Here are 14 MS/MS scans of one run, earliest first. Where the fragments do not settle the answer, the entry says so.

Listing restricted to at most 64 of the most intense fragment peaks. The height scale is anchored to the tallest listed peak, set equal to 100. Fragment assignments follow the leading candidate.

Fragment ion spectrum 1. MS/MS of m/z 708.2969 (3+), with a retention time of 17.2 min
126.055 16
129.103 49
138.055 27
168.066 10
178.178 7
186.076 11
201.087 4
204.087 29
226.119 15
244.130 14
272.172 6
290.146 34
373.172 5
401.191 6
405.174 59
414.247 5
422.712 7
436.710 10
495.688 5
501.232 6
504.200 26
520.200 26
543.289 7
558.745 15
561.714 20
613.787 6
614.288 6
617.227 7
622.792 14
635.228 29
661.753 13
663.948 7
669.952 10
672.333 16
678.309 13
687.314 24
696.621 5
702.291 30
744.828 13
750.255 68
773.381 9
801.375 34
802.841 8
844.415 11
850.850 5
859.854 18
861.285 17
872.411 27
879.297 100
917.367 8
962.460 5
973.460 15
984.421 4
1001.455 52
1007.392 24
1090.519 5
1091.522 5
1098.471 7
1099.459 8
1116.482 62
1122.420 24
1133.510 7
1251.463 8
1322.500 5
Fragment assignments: 290.146 -> y2 | 405.174 -> y3 | 520.200 -> y4 | 635.228 -> y5 | 678.309 -> b13-H2O 2+ | 687.314 -> b13 2+ | 702.291 -> precursor-H2O 3+ | 744.828 -> b14 2+ | 750.255 -> y6 | 850.850 -> b16-H2O 2+ | 859.854 -> b16 2+ | 917.367 -> b17 2+
Top hit: RQGAEGTPSPNYDDDDDDR
P(correct): 40%

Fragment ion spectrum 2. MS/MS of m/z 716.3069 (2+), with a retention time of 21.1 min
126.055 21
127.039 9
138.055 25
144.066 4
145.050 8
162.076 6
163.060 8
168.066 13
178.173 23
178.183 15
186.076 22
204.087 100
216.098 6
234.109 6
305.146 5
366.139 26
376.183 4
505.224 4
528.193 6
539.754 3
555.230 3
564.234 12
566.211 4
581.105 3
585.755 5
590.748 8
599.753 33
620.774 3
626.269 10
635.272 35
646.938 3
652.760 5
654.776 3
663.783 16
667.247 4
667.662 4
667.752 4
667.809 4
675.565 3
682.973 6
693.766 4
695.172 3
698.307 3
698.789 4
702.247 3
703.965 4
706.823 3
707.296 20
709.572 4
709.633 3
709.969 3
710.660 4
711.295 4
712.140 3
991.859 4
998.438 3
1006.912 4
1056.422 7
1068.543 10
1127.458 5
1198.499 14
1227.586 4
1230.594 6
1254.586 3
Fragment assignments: 216.098 -> y3-H2O | 234.109 -> y3 | 305.146 -> y4 | 376.183 -> y5 | 505.224 -> y6 | 555.230 -> b12-H2O 2+ | 564.234 -> b12 2+ | 590.748 -> b13-H2O 2+ | 599.753 -> b13 2+ | 626.269 -> b14-H2O 2+ | 635.272 -> b14 2+ | 654.776 -> b15-H2O 2+ | 663.783 -> b15 2+ | 707.296 -> precursor-H2O 2+ | 1056.422 -> b11 | 1127.458 -> b12 | 1198.499 -> b13
Top hit: EGAHTSGASEEAAAGS
P(correct): 90%

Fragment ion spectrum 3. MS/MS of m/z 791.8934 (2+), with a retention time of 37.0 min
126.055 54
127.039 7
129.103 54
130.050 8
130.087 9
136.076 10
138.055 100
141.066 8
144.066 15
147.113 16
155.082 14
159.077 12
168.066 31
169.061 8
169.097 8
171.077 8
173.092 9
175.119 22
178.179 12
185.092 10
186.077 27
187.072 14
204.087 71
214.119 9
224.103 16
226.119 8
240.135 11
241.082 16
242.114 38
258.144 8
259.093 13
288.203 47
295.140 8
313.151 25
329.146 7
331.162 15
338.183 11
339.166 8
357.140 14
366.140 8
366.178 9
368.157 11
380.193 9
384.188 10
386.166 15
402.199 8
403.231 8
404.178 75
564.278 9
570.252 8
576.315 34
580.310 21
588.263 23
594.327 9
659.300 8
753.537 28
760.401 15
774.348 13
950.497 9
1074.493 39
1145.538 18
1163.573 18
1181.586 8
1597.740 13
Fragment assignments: 141.066 -> b2-H2O | 159.077 -> b2 | 240.135 -> internal AAP | 242.114 -> b3-H2O | 258.144 -> internal VAS | 313.151 -> b4-H2O | 329.146 -> internal SPGS | 331.162 -> b4 | 339.166 -> internal PSPG | 384.188 -> b5-H2O | 386.166 -> y5-H2O | 402.199 -> b5 | 404.178 -> y5 | 570.252 -> y7-H2O | 580.310 -> b7-H2O | 588.263 -> y7 | 659.300 -> y8 | 1163.573 -> y14-H2O | 1181.586 -> y14
Top hit: ASTAAPVASPAAPSPGSSG
P(correct): 90%

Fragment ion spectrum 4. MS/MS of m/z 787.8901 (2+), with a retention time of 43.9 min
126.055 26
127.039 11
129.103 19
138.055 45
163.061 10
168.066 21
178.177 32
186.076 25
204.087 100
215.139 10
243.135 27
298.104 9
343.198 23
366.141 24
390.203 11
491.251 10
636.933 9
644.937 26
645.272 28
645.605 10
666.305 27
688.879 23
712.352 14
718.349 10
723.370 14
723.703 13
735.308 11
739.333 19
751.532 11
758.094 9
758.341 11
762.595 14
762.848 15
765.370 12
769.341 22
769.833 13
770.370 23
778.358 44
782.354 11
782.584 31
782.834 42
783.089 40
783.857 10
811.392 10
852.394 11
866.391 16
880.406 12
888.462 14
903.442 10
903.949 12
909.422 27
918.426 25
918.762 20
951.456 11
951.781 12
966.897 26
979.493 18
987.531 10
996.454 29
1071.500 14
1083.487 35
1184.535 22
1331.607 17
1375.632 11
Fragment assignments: 852.394 -> y8 | 909.422 -> y9 | 996.454 -> y10
Top hit: RHITASGGSESGYPR
P(correct): 15%
Competing matches: AKEEQELQDIQ[Deamidated]SR - 15%; AKEEQ[Deamidated]ELQDIQSR - 10%; AKEEQELQ[Deamidated]DIQSR - 10%

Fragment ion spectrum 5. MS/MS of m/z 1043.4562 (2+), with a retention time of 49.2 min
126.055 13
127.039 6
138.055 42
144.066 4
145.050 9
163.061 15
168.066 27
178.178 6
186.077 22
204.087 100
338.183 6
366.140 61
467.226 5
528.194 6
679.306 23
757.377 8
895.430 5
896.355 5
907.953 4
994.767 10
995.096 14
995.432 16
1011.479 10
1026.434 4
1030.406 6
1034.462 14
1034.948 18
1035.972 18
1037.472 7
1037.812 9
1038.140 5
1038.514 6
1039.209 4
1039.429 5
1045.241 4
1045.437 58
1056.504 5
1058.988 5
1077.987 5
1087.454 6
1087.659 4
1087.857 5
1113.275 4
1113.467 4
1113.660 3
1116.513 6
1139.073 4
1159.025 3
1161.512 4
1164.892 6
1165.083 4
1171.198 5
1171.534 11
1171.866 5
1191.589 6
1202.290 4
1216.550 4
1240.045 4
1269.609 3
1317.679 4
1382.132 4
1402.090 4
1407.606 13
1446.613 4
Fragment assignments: 338.183 -> y2 | 467.226 -> y3 | 679.306 -> y5 | 1030.406 -> b9 | 1034.948 -> precursor-NH3 2+ | 1056.504 -> y8 | 1171.534 -> y9 | 1407.606 -> b12
Top hit: GQNDENKEDYTIPDEYR
P(correct): 50%

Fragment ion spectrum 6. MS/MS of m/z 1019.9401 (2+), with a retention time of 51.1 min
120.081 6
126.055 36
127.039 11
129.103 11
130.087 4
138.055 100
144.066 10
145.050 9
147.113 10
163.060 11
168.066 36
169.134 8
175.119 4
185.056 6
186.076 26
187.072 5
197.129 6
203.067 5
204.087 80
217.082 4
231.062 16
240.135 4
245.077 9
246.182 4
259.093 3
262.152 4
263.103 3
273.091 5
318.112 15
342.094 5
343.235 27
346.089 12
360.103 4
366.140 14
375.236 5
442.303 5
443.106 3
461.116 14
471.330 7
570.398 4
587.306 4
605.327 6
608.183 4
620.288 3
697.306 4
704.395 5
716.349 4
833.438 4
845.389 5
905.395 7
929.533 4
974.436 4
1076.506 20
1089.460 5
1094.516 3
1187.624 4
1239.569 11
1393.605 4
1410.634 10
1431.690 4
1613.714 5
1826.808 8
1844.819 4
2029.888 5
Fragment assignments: 120.081 -> F immonium | 129.103 -> y1-H2O | 130.087 -> y1-NH3 | 147.113 -> y1 | 203.067 -> a2 | 231.062 -> b2 | 246.182 -> y2 | 343.235 -> y3 | 346.089 -> b3 | 442.303 -> y4 | 443.106 -> b4-H2O | 461.116 -> b4 | 570.398 -> y5 | 608.183 -> b5 | 716.349 -> y12 2+ | 929.533 -> y8 | 1187.624 -> y10 | 1431.690 -> y12
Top hit: DDDDFDEEETEEKVPVK
P(correct): 99%

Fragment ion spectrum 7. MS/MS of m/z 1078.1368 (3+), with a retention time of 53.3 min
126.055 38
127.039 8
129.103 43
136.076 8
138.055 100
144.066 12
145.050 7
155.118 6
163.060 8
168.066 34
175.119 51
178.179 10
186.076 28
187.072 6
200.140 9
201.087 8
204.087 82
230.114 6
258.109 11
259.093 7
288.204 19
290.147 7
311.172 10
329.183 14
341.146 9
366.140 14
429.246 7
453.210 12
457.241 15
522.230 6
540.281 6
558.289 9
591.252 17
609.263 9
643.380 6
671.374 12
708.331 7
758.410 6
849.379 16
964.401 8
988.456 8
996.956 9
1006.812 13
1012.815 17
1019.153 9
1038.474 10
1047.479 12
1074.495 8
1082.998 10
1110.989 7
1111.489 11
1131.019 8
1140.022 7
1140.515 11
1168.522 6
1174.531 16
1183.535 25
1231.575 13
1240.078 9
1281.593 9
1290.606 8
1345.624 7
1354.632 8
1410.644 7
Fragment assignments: 136.076 -> Y immonium | 175.119 -> y1 | 200.140 -> b2 | 290.147 -> y2 | 311.172 -> b3-H2O | 329.183 -> b3 | 429.246 -> a5 | 453.210 -> y3 | 457.241 -> b5 | 522.230 -> y4-H3PO4 | 540.281 -> b6-H2O | 558.289 -> b6 | 609.263 -> y5-H3PO4 | 643.380 -> a7 | 671.374 -> b7 | 708.331 -> y6-H3PO4 | 758.410 -> b8
Top hit: KAEGATLSNATGAVESTSQAGDRGS[Phospho]VSS[Phospho]YDR
P(correct): 30%
Competing matches: KAEGATLSNATGAVESTS[Phospho]QAGDRGSVSS[Phospho]YDR - 15%; KAEGATLSNATGAVES[Phospho]TSQAGDRGSVSS[Phospho]YDR - 15%; KAEGATLSNAT[Phospho]GAVESTSQAGDRGSVSS[Phospho]YDR - 5%
Positional isomers that this scan does not fully resolve.

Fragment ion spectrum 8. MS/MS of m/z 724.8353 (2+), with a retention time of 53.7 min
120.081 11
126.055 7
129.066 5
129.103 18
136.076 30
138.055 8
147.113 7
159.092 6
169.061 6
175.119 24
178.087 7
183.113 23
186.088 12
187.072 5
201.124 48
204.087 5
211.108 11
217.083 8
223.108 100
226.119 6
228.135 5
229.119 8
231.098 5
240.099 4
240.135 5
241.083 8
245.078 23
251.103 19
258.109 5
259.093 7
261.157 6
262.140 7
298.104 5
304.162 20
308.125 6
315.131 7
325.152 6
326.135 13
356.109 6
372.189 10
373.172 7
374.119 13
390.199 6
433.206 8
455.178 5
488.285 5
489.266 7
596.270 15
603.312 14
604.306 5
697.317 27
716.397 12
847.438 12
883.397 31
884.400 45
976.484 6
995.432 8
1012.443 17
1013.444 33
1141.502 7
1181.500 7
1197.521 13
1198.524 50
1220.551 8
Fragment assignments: 129.103 -> y1-H2O | 147.113 -> y1 | 201.124 -> a2 | 211.108 -> b2-H2O | 229.119 -> b2 | 262.140 -> y2 | 326.135 -> b3-H2O | 372.189 -> y3-H2O | 373.172 -> y3-NH3 | 390.199 -> y3 | 455.178 -> b4-H2O | 489.266 -> y4 | 603.312 -> y5 | 716.397 -> y6 | 847.438 -> y7 | 976.484 -> y8 | 1220.551 -> y10
Top hit: EVDEQ[Deamidated]MLNVQN[Deamidated]K
P(correct): 65%
Competing matches: EVDEQ[Deamidated]MLNVQ[Deamidated]NK - 30%
Positional isomers that this scan does not fully resolve.

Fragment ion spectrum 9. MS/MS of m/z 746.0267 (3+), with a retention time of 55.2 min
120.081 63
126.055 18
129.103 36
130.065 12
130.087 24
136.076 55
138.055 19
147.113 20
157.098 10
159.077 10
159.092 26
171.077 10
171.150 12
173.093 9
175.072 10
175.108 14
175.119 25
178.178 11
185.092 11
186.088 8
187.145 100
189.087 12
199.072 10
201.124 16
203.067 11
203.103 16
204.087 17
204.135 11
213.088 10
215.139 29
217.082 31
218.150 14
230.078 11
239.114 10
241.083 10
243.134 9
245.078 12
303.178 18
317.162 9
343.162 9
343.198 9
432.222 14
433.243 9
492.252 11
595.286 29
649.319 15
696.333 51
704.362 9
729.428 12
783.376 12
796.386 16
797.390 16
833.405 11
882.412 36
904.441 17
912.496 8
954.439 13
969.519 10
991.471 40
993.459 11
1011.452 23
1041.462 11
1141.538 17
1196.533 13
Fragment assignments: 129.103 -> y1-H2O | 130.087 -> y1-NH3 | 136.076 -> Y immonium | 147.113 -> y1 | 187.145 -> a2 | 201.124 -> y2-NH3 | 215.139 -> b2 | 218.150 -> y2 | 343.198 -> b3 | 783.376 -> y6 | 954.439 -> y8 | 1041.462 -> y9
Top hit: TLQITHVSEADSGNYQ[Deamidated]C[Carbamidomethyl]IAK
P(correct): 70%

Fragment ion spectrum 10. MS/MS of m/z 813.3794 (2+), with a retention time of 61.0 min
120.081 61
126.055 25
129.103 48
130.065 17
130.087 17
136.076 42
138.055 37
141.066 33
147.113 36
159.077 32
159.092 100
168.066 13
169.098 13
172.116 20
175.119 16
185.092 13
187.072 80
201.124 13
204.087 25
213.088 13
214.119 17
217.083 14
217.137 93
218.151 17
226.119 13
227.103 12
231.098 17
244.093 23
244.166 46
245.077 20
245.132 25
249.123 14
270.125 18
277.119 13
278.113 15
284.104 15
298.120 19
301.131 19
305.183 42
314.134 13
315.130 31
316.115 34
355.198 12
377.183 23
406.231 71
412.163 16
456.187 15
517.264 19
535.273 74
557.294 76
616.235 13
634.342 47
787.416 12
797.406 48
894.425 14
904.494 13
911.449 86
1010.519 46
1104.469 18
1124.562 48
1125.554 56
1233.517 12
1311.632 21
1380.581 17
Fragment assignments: 129.103 -> y1-H2O | 130.087 -> y1-NH3 | 136.076 -> Y immonium | 147.113 -> y1 | 159.077 -> a2 | 159.092 -> W immonium | 187.072 -> b2 | 201.124 -> y2-NH3 | 213.088 -> internal ET-H2O | 214.119 -> internal VN | 218.151 -> y2 | 231.098 -> internal ET | 244.093 -> internal DQ | 278.113 -> internal NY | 305.183 -> y3 | 315.130 -> b3 | 377.183 -> internal VNY | 406.231 -> y4 | 517.264 -> y5-H2O | 535.273 -> y5 | 616.235 -> b5 | 634.342 -> y6 | 797.406 -> y7 | 894.425 -> y8-NH3 | 911.449 -> y8 | 1010.519 -> y9 | 1125.554 -> y10 | 1311.632 -> y11
Top hit: ADQWN[Deamidated]VNYVETSAK
P(correct): 65%
Competing matches: ADQ[Deamidated]WNVNYVETSAK - 30%
Positional isomers that this scan does not fully resolve.

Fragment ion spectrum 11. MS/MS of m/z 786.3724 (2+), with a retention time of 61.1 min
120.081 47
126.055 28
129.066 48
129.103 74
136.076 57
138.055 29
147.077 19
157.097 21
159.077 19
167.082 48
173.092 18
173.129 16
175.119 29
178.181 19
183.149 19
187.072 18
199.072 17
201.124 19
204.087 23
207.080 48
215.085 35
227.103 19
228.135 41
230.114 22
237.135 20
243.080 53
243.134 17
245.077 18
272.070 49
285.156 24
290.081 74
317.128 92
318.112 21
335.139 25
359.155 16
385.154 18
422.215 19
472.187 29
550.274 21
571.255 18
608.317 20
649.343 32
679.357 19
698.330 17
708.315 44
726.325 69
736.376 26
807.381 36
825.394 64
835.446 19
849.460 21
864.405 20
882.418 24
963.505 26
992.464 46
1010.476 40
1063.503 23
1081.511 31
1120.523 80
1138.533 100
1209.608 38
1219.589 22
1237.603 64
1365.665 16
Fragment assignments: 129.066 -> internal AG | 129.103 -> internal VG-CO | 157.097 -> internal VG | 173.129 -> internal IS-CO | 201.124 -> internal IS | 207.080 -> y2 | 228.135 -> internal VQ | 237.135 -> internal VH | 272.070 -> b2-H2O | 285.156 -> internal VGQ | 290.081 -> b2 | 317.128 -> y3-H2O | 318.112 -> y3-NH3 | 335.139 -> y3 | 385.154 -> b3-H2O | 422.215 -> internal HVGQ | 472.187 -> b4-H2O | 571.255 -> b5-H2O | 698.330 -> a6 | 708.315 -> b6-H2O | 726.325 -> b6 | 807.381 -> b7-H2O | 825.394 -> b7 | 864.405 -> b8-H2O | 882.418 -> b8 | 992.464 -> b9-H2O | 1010.476 -> b9 | 1063.503 -> b10-H2O | 1081.511 -> b10 | 1120.523 -> b11-H2O | 1138.533 -> b11 | 1209.608 -> a12 | 1219.589 -> b12-H2O | 1237.603 -> b12 | 1365.665 -> b13
Top hit: EC[Carbamidomethyl]ISVHVGQAGVQMG
P(correct): 99%

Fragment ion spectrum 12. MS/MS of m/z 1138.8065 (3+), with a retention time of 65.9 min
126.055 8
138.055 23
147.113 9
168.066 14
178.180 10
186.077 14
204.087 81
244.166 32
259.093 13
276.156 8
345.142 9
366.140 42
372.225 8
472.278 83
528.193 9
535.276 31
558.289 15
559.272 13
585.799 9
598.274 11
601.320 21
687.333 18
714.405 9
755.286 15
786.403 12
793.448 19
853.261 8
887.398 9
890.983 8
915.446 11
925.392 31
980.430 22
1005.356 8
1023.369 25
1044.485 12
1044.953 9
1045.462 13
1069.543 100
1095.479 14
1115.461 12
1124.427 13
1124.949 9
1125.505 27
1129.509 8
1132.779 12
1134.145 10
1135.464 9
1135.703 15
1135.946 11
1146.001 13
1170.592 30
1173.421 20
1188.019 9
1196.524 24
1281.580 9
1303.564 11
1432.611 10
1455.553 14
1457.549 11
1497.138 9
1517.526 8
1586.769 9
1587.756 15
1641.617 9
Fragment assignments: 147.113 -> y1 | 259.093 -> internal EE | 276.156 -> y2 | 345.142 -> b4 | 472.278 -> y4 | 535.276 -> y9 2+ | 585.799 -> y10 2+ | 598.274 -> internal PEELE | 601.320 -> y5 | 714.405 -> y6 | 755.286 -> b8-H3PO4 | 853.261 -> b8 | 887.398 -> y15 2+ | 925.392 -> b10-H3PO4 | 980.430 -> y17 2+ | 1005.356 -> b10-H2O | 1023.369 -> b10 | 1044.953 -> y18 2+ | 1045.462 -> y18 2+ isotope | 1069.543 -> y9 | 1095.479 -> y19 2+ | 1124.427 -> b11 | 1146.001 -> y20 2+ | 1170.592 -> y10 | 1188.019 -> y21-NH3 2+ | 1196.524 -> y21 2+ | 1281.580 -> y23 2+ | 1455.553 -> b14 | 1641.617 -> b16
Top hit: GSAES[Phospho]PDEGITTTEGEGEC[Carbamidomethyl]EQTPEELEPVEK
P(correct): 95%

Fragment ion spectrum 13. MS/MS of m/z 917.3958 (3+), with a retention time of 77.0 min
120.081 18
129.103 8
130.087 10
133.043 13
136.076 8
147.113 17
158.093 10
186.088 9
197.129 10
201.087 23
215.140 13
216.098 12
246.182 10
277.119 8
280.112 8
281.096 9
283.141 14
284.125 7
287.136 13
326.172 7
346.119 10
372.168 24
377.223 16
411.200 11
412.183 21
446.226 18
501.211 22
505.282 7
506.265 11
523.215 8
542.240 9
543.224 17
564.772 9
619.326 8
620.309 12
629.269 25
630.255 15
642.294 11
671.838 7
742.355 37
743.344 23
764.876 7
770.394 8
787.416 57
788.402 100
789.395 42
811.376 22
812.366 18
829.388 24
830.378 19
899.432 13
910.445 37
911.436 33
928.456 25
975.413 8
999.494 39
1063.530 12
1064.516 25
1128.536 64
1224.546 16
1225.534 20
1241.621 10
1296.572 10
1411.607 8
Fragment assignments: 120.081 -> F immonium | 133.043 -> C(cam) immonium | 136.076 -> Y immonium | 372.168 -> b3 | 501.211 -> b4 | 564.772 -> b10 2+ | 629.269 -> b5 | 671.838 -> b12 2+ | 742.355 -> b6 | 811.376 -> b7-H2O | 812.366 -> b7-NH3 | 829.388 -> b7 | 910.445 -> b8-H2O | 911.436 -> b8-NH3 | 928.456 -> b8 | 999.494 -> b9 | 1128.536 -> b10 | 1241.621 -> b11
Top hit: AYHEQLSVAEITS[Phospho]SC[Carbamidomethyl]FEPNNQM[Oxidation]V
P(correct): 50%
Competing matches: AYHEQLSVAEITSS[Phospho]C[Carbamidomethyl]FEPNNQM[Oxidation]V - 35%
Positional isomers that this scan does not fully resolve.

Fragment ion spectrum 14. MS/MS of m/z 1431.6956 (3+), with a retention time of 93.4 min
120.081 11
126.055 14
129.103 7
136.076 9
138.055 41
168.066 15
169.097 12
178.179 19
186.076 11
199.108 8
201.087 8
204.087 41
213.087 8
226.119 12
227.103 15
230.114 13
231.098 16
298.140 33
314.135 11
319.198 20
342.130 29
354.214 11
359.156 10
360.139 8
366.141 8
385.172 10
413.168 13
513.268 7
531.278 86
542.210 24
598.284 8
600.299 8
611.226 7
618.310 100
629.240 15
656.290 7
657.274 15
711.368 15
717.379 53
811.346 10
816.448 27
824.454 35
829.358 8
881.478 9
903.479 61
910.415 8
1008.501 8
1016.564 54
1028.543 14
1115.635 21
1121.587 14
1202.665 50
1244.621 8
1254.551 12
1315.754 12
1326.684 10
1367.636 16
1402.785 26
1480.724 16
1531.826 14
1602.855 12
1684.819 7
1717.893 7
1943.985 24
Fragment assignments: 120.081 -> F immonium | 129.103 -> y1-H2O | 169.097 -> internal PA | 199.108 -> internal EP-CO | 201.087 -> internal AE | 213.087 -> b2-H2O | 226.119 -> internal PQ | 227.103 -> internal EP | 231.098 -> b2 | 298.140 -> internal EPA | 314.135 -> internal SPE | 319.198 -> y3 | 342.130 -> b3-H2O | 354.214 -> internal PQK | 360.139 -> b3 | 385.172 -> internal PDTA | 413.168 -> internal PEDA | 513.268 -> y5-H2O | 531.278 -> y5 | 542.210 -> internal PEDAE | 598.284 -> internal PQKDE | 600.299 -> y6-H2O | 618.310 -> y6 | 629.240 -> internal PEDAES | 657.274 -> b6 | 711.368 -> internal PQKDEL | 717.379 -> y7 | 816.448 -> y8 | 903.479 -> y9 | 1016.564 -> y10 | 1115.635 -> y11 | 1202.665 -> y12 | 1254.551 -> b11 | 1315.754 -> y13 | 1367.636 -> b12 | 1402.785 -> y14 | 1480.724 -> b13 | 1531.826 -> y15 | 1602.855 -> y16 | 1684.819 -> b15 | 1717.893 -> y17 | 1943.985 -> y19
Top hit: TQ[Deamidated]EPAEPQKDELLGFTDQSFSPEDAESLSVLSVVSPDTAK
P(correct): 65%
Competing matches: TQEPAEPQ[Deamidated]KDELLGFTDQSFSPEDAESLSVLSVVSPDTAK - 25%
Positional isomers that this scan does not fully resolve.

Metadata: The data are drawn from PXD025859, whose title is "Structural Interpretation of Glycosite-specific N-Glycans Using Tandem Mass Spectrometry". The sample: organism: Mus musculus; material: brain; treatment: sialidase. The peptides come from proteins digested with trypsin. Spectra from Orbitrap Fusion Lumos, fragmentation method HCD.